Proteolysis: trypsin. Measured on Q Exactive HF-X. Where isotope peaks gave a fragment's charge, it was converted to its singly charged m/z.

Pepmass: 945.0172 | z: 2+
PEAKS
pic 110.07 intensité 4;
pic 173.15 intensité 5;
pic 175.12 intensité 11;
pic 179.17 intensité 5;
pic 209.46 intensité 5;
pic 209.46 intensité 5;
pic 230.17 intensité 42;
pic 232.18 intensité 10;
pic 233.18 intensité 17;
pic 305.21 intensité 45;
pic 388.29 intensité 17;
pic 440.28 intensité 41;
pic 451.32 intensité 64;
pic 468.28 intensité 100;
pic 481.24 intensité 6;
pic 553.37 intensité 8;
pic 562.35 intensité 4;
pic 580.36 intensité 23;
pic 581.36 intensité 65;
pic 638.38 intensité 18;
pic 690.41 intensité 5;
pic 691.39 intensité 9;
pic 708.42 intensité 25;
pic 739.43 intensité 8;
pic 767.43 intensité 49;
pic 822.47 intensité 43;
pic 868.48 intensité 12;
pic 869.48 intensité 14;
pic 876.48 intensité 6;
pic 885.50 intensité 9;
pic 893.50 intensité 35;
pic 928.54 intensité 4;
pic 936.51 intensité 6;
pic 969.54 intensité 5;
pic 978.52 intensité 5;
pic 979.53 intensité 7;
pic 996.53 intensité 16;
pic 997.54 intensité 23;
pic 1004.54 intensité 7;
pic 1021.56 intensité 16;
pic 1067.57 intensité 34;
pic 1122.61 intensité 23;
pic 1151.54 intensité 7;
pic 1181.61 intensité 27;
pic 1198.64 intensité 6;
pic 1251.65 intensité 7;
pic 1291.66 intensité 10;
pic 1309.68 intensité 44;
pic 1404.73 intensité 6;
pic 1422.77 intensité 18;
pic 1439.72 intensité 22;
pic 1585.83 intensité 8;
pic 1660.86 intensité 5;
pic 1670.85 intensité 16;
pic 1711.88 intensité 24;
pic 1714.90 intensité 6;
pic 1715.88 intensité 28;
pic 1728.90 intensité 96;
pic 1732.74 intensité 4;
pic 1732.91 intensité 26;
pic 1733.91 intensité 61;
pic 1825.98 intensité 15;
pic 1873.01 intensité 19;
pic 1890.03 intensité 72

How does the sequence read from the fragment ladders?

The precursor sits at m/z 945.0172 with charge 2+, so the neutral mass is 1888.020 Da.

y ions, from the C-terminus, starting at water plus a proton (19.018):
y1 451.32: +432.30 = K(+304.21)
y2 580.36: +129.04 = E
y3 708.42: +128.06 = Q
y4 822.47: +114.05 = N
y5 893.50: +71.03 = A
y6 1021.56: +128.06 = Q
y7 1122.61: +101.05 = T
y8 1251.65: +129.04 = E
Delta (MH+ - last y): 637.38 = an unread stretch

b series | from N-terminus | start H+ (1.007):
b1 468.28: +467.27 = Y with the terminal +304.21
b2 581.36: +113.08 = L/I
b3 638.38: +57.02 = G
b4 767.43: +129.05 = E
b5 868.48: +101.05 = T
b6 996.53: +128.05 = Q
b7 1067.57: +71.04 = A
b8 1181.61: +114.04 = N
b9 1309.68: +128.07 = Q
(MH+ - H2O) less the final b ion: 561.34 = a gap that could be E + K(+304.21)

(+304.21)-YLGETQANQEK(+304.21), calculated mass 1888.019 Da, is the peptide that was matched. These steps cannot tell L from I.

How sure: 0.99
Fragment assignments:
intact tag 305.21
a1 440.28
y1 451.32
b1 468.28
a2 553.37
y2-18 562.35
y2 580.36
b2 581.36
b3 638.38
y3-18 690.41
y3-17 691.39
y3 708.42
a4 739.43
b4 767.43
y4 822.47
b5 868.48
y5-17 876.48
y5 893.50
prec-17^2 936.51
b6-18 978.52
b6 996.53
y6-17 1004.54
y6 1021.56
b7 1067.57
y7 1122.61
b8 1181.61
y8 1251.65
b9-18 1291.66
b9 1309.68
y10-17 1404.73